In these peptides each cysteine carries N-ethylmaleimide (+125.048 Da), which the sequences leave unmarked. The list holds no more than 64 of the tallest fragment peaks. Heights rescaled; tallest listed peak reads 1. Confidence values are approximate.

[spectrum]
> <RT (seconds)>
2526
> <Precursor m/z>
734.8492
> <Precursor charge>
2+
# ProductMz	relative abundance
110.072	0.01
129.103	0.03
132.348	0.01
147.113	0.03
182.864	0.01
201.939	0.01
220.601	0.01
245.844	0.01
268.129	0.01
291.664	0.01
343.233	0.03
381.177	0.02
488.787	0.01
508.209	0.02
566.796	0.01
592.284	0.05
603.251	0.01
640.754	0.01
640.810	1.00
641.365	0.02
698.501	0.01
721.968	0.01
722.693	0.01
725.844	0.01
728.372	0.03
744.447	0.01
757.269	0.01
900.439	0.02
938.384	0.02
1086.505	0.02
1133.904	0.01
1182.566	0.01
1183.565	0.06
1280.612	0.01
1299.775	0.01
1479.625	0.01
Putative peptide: STPPADGENQEPVK
Posterior probability: 0.90
Modified residues: none
Formula: C61H97N17O25
Order not shown by the fragments: S1-T2, A5-D6, G7-E11, P12-V13
Matched peaks: 640.810 (y12++); 1183.565 (y11); 592.284 (y11++); 343.233 (y3); 129.103 (y1-H2O); 147.113 (y1); 381.177 (internal PPAD); 900.439 (y8); 1086.505 (y10); 1280.612 (y12); 725.844 (parent-H2O++); 268.129 (b3-H2O)

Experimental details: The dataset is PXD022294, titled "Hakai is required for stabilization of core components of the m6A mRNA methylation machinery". The sample originates from Drosophila melanogaster. Sample details: strain: S2R+; material: cells; genotype: control knockdown (lacZ dsRNA). Protease used: trypsin. Acquisition: HCD on Q Exactive Plus.